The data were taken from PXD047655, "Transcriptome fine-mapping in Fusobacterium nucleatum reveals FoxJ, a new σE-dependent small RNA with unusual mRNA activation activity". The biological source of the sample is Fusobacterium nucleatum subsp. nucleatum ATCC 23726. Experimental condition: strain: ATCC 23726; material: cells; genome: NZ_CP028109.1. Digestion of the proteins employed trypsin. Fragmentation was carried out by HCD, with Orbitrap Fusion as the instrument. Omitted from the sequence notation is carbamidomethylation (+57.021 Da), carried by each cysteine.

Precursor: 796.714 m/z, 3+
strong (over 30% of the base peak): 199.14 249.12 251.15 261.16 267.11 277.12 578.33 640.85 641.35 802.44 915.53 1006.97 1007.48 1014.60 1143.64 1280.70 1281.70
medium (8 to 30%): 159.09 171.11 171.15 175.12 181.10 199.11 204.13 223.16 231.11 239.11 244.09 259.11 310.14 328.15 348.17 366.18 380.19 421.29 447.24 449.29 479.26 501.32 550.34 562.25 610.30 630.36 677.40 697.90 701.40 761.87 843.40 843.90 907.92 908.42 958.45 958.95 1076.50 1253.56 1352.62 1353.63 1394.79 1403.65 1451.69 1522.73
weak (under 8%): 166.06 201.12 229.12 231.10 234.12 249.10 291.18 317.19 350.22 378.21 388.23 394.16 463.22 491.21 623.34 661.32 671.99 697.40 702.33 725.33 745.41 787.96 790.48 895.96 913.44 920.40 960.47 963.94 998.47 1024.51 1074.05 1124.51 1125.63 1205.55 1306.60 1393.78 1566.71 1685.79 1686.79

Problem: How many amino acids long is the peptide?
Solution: Length: 20 residues.

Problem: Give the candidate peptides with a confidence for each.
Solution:
  EFVPTEYAVVERNEDYWGGK (almost certain, 99%)

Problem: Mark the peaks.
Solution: {"y_2": 204.13, "y_3": 261.16, "y_4": 447.24, "y_5": 610.30, "y_6": 725.33, "y_9": 1124.51, "y_10": 1253.56, "y_11": 1352.62, "y_12": 1451.69, "y_13": 1522.73, "y_13^2": 761.87, "y_14": 1685.79, "y_14^2": 843.40, "y_15^2": 907.92, "y_16^2": 958.45, "y_17^2": 1006.97, "b_2": 277.12, "b_2-18": 259.11, "a_2": 249.12, "internal PTE-18": 310.14, "internal PTE": 328.15, "internal TEY": 394.16, "internal EYAV": 463.22, "internal PTEY": 491.21, "internal PTEYA": 562.25, "internal PTEYAV": 661.32, "imm W": 159.09, "y_14^2 M+1": 843.90, "y_15^2 M+1": 908.42, "y_16^2 M+1": 958.95, "y_17^2 M+1": 1007.48, "y_11 M+1": 1353.63, "y_14 M+1": 1686.79}
Looks chimeric with: VVLHEVLTAELAAAR (2+, m/z 796.46): y_1 175.12, b_2 199.14, y_3 317.19, y_4 388.23, b_4 449.29, y_5 501.32, b_5 578.33, y_6 630.36, b_6 677.40, y_7 701.40, b_7 790.48, y_8 802.44, y_9 915.53, y_10 1014.60, y_11 1143.64, y_12 1280.70, y_13 1393.78